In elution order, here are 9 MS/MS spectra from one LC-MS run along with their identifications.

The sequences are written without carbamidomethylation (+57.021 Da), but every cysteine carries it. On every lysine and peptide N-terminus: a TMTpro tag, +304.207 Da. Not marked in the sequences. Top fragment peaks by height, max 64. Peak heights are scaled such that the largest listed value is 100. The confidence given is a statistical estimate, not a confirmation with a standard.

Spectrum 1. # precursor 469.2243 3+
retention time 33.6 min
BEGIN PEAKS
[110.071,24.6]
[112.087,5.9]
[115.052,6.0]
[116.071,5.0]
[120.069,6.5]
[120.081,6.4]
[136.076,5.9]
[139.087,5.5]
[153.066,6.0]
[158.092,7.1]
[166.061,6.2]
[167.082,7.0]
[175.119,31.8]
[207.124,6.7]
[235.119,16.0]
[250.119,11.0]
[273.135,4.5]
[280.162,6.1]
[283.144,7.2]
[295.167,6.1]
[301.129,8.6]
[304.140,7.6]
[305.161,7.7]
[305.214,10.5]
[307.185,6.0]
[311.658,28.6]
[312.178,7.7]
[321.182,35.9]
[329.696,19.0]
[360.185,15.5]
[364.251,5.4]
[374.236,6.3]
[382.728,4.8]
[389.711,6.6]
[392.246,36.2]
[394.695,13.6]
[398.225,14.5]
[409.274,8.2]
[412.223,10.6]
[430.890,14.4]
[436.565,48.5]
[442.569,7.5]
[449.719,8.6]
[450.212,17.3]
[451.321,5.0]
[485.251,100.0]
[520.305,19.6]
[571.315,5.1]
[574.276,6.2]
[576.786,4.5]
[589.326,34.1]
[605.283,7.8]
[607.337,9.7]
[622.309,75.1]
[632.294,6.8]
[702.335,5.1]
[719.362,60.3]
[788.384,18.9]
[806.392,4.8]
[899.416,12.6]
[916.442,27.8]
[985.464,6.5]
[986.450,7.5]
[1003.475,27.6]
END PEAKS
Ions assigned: y1 +R 175.119; y3 +YF 485.251; y4 +H 622.309; y4++ 311.658; y5 +P 719.362; y5++ 360.185; b1 +S 392.246; b2 +Q 520.305; y1-NH3 158.092; y2-NH3 305.161; y4-NH3 605.283; y5-NH3 702.335; y6-H3PO4 788.384; y6-H3PO4++ 394.695; y7-H3PO4 916.442; b3-H3PO4 589.326; b5-H3PO4++ 412.223; a1 364.251; precursor-H3PO4+++ 436.565; int(PH-CO) 207.124; int(PH) 235.119; int(HY-CO) 273.135; int(HY) 301.129; immonium H 110.071; immonium R-NH3 112.087; immonium F 120.081; immonium Y 136.076; tag ion 305.214
Top candidate: SQS[Phospho]PHYFR (99%)
Theoretical neutral mass: 1404.6512 Da | Precursor error: -0.1 ppm | Bond coverage: 6 of 7 | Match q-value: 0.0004 | Residues the ladder does not order: Y6-F7

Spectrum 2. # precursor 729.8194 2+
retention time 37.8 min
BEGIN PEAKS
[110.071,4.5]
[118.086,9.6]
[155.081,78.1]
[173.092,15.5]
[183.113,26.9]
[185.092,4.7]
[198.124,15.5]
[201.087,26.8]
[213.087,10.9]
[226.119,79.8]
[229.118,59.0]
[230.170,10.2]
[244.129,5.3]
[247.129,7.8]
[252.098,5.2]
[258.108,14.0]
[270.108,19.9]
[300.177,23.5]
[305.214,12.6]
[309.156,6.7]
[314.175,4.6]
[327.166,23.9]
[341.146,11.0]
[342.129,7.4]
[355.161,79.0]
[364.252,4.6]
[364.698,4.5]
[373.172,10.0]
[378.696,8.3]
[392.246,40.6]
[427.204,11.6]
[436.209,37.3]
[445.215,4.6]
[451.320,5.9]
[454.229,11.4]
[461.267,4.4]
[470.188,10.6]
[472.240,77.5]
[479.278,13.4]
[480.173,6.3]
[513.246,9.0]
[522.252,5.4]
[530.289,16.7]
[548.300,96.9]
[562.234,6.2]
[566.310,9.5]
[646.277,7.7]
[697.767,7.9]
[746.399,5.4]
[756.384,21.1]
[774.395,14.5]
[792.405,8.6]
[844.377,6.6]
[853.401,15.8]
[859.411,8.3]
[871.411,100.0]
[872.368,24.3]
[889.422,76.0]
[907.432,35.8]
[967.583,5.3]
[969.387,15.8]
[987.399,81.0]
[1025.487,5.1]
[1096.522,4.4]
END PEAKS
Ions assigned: y1 +V 118.086; y2 +E 247.129; y5 +PGA 472.240; b1 +S 392.246; b2 +S 479.278; b3 +S[Phospho] 646.277; b5 +PE 872.368; b6 +D 987.399; y2-H2O 229.118; y5-H2O 454.229; b2-H2O 461.267; b3-H3PO4 548.300; b5-H3PO4 774.395; b6-H3PO4 889.422; b6-H2O 969.387; a1 364.252; a5 844.377; int(PGA) 226.119; int(GAE) 258.108; int(DPG) 270.108; int(DPGA) 341.146; int(PED) 342.129; int(PGAE) 355.161; tag ion 305.214
Top candidate: SSS[Phospho]PEDPGAEV (99%)
Theoretical neutral mass: 1457.6248 Da | Precursor error: -0.4 ppm | Bond coverage: 7 of 10 | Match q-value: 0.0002 | Residues the ladder does not order: P4-E5, P7-A9

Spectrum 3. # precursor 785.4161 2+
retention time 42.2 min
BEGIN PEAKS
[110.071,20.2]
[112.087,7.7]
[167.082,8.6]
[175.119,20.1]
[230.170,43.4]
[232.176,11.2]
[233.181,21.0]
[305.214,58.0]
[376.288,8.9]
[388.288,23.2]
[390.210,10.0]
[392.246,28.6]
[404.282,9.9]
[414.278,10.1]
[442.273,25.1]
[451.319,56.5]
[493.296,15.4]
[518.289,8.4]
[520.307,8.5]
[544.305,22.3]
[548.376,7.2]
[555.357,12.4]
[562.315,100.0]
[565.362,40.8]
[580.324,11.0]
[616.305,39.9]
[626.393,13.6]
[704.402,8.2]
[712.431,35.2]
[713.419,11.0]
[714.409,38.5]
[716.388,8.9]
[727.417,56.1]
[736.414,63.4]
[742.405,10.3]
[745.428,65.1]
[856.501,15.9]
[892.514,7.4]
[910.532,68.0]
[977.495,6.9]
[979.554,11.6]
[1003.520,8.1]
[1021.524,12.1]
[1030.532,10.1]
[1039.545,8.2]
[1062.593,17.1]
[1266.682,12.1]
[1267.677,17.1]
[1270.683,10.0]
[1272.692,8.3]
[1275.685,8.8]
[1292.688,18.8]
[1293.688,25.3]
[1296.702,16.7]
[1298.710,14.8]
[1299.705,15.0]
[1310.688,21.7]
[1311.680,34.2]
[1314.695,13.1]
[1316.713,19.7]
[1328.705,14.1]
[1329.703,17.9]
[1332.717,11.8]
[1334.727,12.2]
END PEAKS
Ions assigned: y1 +K 451.319; y2 +N 565.362; y3 +F 712.431; y5 +PT 910.532; b1 +S 392.246; b2 +T 493.296; y5-H2O 892.514; y6-H3PO4 979.554; b3-H3PO4 562.315; b7-H3PO4 1021.524; tag ion 305.214
Top candidate: STS[Phospho]PTFNK (98%)
Theoretical neutral mass: 1568.8097 Da | Precursor error: +5.1 ppm | Bond coverage: 6 of 7 | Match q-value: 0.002 | Residues the ladder does not order: P4-T5

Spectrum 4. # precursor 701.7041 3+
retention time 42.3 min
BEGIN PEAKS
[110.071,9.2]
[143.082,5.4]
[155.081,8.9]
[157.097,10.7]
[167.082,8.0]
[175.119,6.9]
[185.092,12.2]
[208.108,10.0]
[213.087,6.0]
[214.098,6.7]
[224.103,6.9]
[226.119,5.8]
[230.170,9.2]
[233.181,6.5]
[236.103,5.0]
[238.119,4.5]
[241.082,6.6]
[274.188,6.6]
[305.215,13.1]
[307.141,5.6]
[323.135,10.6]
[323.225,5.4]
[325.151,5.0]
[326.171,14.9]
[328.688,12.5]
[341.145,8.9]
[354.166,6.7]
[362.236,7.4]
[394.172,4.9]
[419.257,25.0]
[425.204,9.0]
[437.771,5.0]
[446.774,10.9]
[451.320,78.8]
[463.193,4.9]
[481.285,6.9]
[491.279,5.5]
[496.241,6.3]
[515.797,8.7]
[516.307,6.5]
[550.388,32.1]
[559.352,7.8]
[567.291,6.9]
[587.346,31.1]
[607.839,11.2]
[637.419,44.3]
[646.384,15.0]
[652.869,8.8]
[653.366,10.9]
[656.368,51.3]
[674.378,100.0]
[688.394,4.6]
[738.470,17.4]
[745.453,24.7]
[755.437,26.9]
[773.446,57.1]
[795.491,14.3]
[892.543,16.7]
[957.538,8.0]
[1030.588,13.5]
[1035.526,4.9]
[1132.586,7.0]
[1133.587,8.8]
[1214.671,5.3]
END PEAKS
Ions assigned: y1 +K 451.320; y2 +V 550.388; y3 +S 637.419; y4 +T 738.470; y5 +G 795.491; y6 +P 892.543; y6++ 446.774; b1 +G 362.236; b2 +G 419.257; b3 +P 516.307; b4 +A 587.346; b5 +S 674.378; b6 +V 773.446; b8 +PS 957.538; y6-H2O++ 437.771; y7-H3PO4++ 481.285; b5-H2O 656.368; b6-H2O 755.437; a4 559.352; a5 646.384; a6 745.453; int(GP) 155.081; int(PS-CO) 157.097; int(PS-H2O) 167.082; int(PS) 185.092; int(GPA) 226.119; tag ion 305.215
Top candidate: GGPASVPSSS[Phospho]PGTSVK (90%); or GGPASVPSS[Phospho]SPGTSVK (5%)
The site of the modification is ambiguous.
Theoretical neutral mass: 2102.0906 Da | Precursor error: -0.1 ppm | Bond coverage: 13 of 15 | Residues the ladder does not order: P7-S8, S9-S10

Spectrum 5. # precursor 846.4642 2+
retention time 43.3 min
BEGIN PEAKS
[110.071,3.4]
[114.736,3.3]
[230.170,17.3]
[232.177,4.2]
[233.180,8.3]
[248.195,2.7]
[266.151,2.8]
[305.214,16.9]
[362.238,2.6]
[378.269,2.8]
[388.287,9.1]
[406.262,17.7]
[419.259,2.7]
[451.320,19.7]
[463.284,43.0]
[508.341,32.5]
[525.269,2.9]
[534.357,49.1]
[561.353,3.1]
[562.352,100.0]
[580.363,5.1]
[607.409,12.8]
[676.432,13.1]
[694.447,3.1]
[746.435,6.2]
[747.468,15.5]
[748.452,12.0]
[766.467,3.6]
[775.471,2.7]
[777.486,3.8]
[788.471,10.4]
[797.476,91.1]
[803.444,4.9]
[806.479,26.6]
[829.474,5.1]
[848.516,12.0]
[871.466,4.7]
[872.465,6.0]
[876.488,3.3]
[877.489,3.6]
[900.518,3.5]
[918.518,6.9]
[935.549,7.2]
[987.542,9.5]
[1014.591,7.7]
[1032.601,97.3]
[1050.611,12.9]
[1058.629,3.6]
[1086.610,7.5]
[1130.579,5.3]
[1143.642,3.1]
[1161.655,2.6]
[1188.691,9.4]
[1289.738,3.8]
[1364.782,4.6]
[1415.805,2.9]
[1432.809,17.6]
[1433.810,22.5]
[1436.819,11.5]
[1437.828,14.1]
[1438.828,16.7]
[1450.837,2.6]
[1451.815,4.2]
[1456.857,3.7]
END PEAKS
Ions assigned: y1 +K 451.320; y2 +G 508.341; y3 +V 607.409; y8 1130.579; b1 +T 406.262; b2 +G 463.284; b3 +V 562.352; b5 +PS 746.435; b7 +TA 918.518; y4-H3PO4 676.432; y5-H3PO4 747.468; y6-H3PO4 848.516; y7-H3PO4 935.549; y8-H3PO4 1032.601; y10-H3PO4 1188.691; b6-H2O 829.474; b7-H2O 900.518; b8-H3PO4 987.542; b9-H3PO4 1086.610; b10-H3PO4 1143.642; a1 378.269; a3 534.357; precursor-H3PO4++ 797.476; tag ion 305.214
Top candidate: TGVPSTAS[Phospho]VGK (99%)
Theoretical neutral mass: 1690.9152 Da | Precursor error: -0.8 ppm | Bond coverage: 8 of 10 | Residues the ladder does not order: P4-S5, T6-A7

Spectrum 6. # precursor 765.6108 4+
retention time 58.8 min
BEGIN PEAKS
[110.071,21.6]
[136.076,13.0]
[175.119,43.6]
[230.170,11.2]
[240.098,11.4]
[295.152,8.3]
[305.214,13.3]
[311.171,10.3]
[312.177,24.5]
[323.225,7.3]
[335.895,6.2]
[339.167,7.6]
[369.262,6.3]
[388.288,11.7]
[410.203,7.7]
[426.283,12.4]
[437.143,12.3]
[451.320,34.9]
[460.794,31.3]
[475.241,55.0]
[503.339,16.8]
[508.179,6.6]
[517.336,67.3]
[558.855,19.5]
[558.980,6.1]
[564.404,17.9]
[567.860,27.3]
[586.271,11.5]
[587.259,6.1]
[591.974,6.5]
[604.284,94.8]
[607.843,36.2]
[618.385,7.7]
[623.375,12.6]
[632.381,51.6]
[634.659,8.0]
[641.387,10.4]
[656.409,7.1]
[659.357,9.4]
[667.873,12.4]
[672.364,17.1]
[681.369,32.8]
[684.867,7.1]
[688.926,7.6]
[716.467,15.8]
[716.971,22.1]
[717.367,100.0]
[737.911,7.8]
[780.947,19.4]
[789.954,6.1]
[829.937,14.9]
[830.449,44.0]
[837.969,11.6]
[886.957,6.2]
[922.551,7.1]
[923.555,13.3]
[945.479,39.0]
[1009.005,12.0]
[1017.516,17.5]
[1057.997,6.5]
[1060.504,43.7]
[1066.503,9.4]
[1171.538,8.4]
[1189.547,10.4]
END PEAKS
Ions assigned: y1 +R 175.119; y2 +H 312.177; y3 +Y 475.241; y4 +E 604.284; y5 +L 717.367; y6 +L 830.449; y7 +D 945.479; y8 +D 1060.504; y9 +E 1189.547; b1++ +K 369.262; b2++ +N 426.283; b6++ 681.369; b7++ +I 737.911; y2-NH3 295.152; y4-H2O 586.271; y4-NH3 587.259; y9-H2O 1171.538; b3-H3PO4++ 460.794; b4-H3PO4++ 517.336; b5-H3PO4++ 567.860; b5-H2O++ 607.843; b6-H3PO4++ 632.381; b6-H2O++ 672.364; b7-H3PO4++ 688.926; b9-H3PO4++ 829.937; b10-H3PO4++ 886.957; b13-H3PO4++ 1066.503; immonium H 110.071; immonium Y 136.076; tag ion 305.214
Top candidate: KNS[Phospho]ITEIS[Phospho]DNEDDLLEYHR (98%)
Theoretical neutral mass: 3058.4183 Da | Precursor error: -1.4 ppm | Bond coverage: 13 of 18 | Residues the ladder does not order: S3-E6, S8-N10

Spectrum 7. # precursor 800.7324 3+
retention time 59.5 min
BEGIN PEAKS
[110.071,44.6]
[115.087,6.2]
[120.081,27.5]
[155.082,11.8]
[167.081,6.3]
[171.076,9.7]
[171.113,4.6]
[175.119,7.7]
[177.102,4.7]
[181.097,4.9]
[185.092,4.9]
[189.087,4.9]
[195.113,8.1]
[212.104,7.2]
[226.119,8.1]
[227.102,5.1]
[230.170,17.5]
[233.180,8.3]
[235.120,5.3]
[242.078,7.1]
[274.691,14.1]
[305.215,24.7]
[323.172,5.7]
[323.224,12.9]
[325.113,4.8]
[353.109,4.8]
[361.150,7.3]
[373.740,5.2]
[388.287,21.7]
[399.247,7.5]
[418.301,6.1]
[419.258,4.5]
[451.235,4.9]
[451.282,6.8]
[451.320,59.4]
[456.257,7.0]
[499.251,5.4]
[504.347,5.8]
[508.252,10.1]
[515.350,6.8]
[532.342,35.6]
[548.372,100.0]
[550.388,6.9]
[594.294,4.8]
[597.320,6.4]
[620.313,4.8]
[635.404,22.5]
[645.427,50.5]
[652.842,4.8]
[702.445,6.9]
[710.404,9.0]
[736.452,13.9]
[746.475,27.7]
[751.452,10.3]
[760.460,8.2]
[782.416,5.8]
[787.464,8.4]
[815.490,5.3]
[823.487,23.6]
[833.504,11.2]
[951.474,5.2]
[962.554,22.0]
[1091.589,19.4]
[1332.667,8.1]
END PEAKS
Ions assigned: y1 +K 451.320; y2 +P 548.372; y2++ 274.691; y3 +S 635.404; y4 +T 736.452; y5 +S 823.487; b2 +GG 419.258; b3 +L 532.342; b4 +L 645.427; b5 +T 746.475; b6 +S 833.504; b7 +E 962.554; b8 +E 1091.589; b6-H2O 815.490; b11-H3PO4 1332.667; a3 504.347; int(SP-H2O) 167.081; int(TS-H2O) 171.076; int(GL) 171.113; int(SP) 185.092; int(TS) 189.087; immonium F 120.081; tag ion 305.215
Top candidate: GGLLTSEEDS[Phospho]GFSTSPK (98%)
Theoretical neutral mass: 2399.1754 Da | Precursor error: -0.0 ppm | Bond coverage: 12 of 16 | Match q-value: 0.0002 | Residues the ladder does not order: G1-G2, D9-F12

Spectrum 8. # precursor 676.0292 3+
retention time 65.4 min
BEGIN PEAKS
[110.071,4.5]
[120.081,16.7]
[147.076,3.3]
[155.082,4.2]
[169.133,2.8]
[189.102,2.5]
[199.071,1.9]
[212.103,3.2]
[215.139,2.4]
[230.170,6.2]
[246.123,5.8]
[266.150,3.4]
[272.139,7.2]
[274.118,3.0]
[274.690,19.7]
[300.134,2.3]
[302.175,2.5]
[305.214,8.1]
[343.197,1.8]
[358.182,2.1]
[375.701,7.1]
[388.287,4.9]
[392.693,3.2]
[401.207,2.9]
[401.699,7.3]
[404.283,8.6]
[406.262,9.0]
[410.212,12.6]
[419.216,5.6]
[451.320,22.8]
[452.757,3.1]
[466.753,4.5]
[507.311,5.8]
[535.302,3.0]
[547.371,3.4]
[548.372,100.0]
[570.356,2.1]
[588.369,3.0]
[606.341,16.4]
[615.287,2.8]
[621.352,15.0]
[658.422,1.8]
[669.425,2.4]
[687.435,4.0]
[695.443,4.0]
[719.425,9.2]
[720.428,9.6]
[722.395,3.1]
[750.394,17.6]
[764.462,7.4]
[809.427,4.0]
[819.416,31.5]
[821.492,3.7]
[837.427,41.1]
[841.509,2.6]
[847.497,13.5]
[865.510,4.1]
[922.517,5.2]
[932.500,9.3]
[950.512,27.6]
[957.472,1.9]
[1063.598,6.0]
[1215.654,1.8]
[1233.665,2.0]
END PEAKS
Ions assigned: y1 +K 451.320; y2 +P 548.372; y2++ 274.690; y3 +F 695.443; b1 +T 406.262; b2 +T 507.311; b3 +N 621.352; b4 +E 750.394; b5 +S 837.427; b6 +L 950.512; b7 +L 1063.598; y4-H3PO4 764.462; y5-H3PO4 865.510; b5-H2O 819.416; b6-H2O 932.500; b9-H3PO4 1233.665; a4 722.395; a5 809.427; a6 922.517; int(LT) 215.139; immonium F 120.081; tag ion 305.214
Top candidate: TTNESLLTS[Phospho]FPK (90%); or TTNESLLT[Phospho]SFPK (10%)
The site of the modification is ambiguous.
Theoretical neutral mass: 2025.0681 Da | Precursor error: -1.1 ppm | Bond coverage: 10 of 11 | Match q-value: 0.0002 | Residues the ladder does not order: T8-S9

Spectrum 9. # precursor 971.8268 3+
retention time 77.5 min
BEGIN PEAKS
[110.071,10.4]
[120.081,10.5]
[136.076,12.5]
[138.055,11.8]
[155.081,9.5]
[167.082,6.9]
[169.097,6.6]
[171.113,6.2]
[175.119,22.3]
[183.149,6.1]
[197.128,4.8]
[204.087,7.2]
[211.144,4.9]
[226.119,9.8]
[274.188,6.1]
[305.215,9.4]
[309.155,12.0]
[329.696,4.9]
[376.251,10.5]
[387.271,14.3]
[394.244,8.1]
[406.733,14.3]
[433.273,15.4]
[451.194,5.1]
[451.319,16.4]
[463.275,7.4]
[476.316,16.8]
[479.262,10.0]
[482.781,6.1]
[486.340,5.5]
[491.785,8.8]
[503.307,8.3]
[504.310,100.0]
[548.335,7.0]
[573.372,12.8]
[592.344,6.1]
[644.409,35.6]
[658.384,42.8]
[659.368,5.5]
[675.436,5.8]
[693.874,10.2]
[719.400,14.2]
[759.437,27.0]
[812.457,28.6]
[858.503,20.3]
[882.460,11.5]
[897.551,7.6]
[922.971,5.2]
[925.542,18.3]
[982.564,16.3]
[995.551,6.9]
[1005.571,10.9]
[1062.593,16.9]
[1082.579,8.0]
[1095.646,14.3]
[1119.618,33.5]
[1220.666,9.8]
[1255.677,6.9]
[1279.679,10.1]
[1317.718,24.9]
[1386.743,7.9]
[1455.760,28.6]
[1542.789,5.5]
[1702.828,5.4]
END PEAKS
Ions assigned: y1 +R 175.119; y2 +V 274.188; y3 +L 387.271; y4 +V 486.340; y5 +S 573.372; y6 +A 644.409; y7 +D 759.437; y8 +V 858.503; y9 +F 1005.571; y10 +G 1062.593; y11 +G 1119.618; y12 +T 1220.666; y13 +P 1317.718; b1 +A 376.251; b2 +G 433.273; b3 +A 504.310; b5 +PG 658.384; b7 +PG 812.457; b8 +L 925.542; b9 +G 982.564; b10 +L 1095.646; b11 +C 1255.677; y14-H3PO4 1386.743; y14-H3PO4++ 693.874; a3 476.316; a8 897.551; int(PG) 155.081; int(AP) 169.097; int(GL) 171.113; int(GAP) 226.119; int(PGPG) 309.155; int(PGPGLG) 479.262; immonium F 120.081; tag ion 305.215
Top candidate: AGAPGPGLGLCSSS[Phospho]PTGGFVDASVLVR (95%)
Theoretical neutral mass: 2912.4428 Da | Precursor error: +5.4 ppm | Bond coverage: 22 of 26 | Residues the ladder does not order: P4-G5, P6-G7, S12-S14

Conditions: Sample from Homo sapiens. Recorded for this sample: strain: HEC-50B; material: cells; time: 12 days culture; extract: phosphopeptides (Fe-NTA enrichment); mixed conditions: wild type and MAPK14 knockout, 2D monolayer and 3D spheroid; fraction: 1. Protein digestion was performed with trypsin. Peptides were fragmented with HCD and the spectra were recorded on Orbitrap Exploris 480.